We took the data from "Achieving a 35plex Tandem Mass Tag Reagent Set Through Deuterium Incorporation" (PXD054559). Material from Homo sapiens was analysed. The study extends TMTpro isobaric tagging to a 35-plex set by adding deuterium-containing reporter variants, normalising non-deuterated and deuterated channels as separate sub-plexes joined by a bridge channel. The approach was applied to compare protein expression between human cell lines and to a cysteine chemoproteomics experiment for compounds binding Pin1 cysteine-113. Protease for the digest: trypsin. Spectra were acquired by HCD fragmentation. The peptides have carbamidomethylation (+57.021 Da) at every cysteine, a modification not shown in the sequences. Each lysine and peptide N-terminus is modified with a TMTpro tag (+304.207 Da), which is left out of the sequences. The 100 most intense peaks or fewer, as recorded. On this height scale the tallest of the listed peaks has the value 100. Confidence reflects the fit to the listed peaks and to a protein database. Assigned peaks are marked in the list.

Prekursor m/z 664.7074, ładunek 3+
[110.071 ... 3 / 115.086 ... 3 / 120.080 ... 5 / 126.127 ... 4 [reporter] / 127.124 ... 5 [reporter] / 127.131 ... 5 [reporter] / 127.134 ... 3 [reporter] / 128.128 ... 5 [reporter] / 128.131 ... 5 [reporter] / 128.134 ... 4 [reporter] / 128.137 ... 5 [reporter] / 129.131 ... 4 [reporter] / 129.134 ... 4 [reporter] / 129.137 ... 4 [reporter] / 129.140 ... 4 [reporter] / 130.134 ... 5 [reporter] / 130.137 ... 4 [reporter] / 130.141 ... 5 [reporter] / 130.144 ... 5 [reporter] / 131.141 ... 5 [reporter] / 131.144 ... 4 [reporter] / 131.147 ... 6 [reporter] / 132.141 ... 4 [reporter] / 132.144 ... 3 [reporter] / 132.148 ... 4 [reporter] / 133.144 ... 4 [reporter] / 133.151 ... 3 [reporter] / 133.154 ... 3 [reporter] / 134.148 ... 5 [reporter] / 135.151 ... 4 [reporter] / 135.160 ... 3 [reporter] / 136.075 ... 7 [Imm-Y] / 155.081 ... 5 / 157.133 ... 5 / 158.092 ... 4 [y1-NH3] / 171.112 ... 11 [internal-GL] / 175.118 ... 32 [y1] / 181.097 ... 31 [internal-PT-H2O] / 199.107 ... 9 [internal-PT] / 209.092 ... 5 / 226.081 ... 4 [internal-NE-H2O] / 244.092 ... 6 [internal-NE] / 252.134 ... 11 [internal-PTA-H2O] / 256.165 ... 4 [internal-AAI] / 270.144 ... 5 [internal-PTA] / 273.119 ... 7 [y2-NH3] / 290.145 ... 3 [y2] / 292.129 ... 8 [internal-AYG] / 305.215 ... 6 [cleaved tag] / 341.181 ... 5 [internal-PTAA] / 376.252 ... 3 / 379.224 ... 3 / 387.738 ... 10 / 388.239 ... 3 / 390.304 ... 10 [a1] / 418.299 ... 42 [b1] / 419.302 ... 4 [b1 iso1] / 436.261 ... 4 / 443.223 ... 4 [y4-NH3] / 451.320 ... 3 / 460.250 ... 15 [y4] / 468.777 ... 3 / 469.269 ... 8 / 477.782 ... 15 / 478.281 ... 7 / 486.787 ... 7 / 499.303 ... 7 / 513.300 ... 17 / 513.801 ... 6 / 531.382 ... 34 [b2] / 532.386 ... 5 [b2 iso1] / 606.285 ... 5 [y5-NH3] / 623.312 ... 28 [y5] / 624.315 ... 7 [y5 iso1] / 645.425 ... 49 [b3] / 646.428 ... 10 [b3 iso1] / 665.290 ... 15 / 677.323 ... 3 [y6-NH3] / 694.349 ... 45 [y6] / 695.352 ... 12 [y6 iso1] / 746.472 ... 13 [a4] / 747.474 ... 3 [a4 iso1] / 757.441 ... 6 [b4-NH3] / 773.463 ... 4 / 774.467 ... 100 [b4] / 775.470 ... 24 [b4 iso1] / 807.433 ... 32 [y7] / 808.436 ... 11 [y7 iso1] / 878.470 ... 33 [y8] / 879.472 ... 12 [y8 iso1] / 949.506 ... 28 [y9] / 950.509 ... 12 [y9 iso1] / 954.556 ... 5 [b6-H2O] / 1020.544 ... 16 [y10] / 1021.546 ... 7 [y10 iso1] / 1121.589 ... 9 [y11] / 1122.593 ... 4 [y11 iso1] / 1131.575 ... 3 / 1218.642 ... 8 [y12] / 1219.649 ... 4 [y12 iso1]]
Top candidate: IINEPTAAAIAYGLDR (firm, 99%)
Modified residues: only the fixed ones; Calculated monoisotopic mass: 1991.1012 Da; Error: -0.4 ppm; Cleavages seen: 14 of 15; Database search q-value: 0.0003; Measured neutral mass: 1991.100 Da; Order not shown by the fragments: G13-L14